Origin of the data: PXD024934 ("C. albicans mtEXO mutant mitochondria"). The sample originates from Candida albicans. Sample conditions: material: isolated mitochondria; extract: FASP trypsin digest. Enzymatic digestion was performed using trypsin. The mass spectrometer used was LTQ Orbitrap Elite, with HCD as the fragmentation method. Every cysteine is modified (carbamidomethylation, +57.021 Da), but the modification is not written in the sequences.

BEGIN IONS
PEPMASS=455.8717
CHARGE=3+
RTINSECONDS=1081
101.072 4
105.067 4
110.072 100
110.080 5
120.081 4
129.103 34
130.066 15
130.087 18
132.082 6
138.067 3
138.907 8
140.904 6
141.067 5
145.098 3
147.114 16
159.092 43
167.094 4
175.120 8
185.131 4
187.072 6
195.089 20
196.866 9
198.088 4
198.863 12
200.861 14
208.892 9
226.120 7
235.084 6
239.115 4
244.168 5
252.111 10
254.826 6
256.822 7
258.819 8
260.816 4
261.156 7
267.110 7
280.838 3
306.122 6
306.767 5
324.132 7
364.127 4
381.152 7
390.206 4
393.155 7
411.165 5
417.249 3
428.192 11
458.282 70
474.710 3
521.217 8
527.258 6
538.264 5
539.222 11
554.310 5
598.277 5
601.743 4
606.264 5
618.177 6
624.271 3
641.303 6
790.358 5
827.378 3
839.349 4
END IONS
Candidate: HGESQWNHENK
Probability: 99%
Mods: none
Theoretical neutral mass: 1364.5858 Da
Precursor error: +5.5 ppm
Backbone bonds with an ion: 8 of 10
Protein match: Phosphoglycerate mutase (GPM2, Q59VM6)
Taxon: Candida albicans
Stretches of unproven order: H1-G2, H8-E9
Peak identities:
147.114 y1
261.156 y2
527.258 y4
641.303 y5
827.378 y6
195.089 b2
324.132 b3
411.165 b4
539.222 b5
839.349 b7
129.103 y1-H2O
130.087 y1-NH3
624.271 y5-NH3
606.264 y10-NH3^2+
306.122 b3-H2O
393.155 b4-H2O
521.217 b5-H2O
601.743 b10-NH3^2+
167.094 a2
187.072 internal GE
239.115 internal HE-CO
252.111 internal NH
267.110 internal HE
381.152 internal NHE
101.072 imm. Q
110.072 imm. H
159.092 imm. W